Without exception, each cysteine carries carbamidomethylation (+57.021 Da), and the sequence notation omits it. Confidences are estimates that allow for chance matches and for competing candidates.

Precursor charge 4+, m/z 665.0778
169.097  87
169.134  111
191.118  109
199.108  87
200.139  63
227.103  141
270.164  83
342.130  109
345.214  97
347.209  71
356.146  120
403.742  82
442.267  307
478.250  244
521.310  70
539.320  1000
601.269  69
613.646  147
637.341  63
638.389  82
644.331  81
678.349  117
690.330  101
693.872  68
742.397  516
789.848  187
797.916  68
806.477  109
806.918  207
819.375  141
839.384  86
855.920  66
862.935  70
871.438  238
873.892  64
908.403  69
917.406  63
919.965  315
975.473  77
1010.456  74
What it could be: unassigned
Measured neutral mass: 2656.282 Da

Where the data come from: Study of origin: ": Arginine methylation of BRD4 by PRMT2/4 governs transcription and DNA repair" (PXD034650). The analysed material came from Homo sapiens. Sample conditions: strain: HEK293T; material: Myc-BRD4 immunoprecipitate gel band; genotype: overexpression of Myc-BRD4. The sample was digested using trypsin. Fragment spectra were generated by HCD and measured on Orbitrap Fusion Lumos.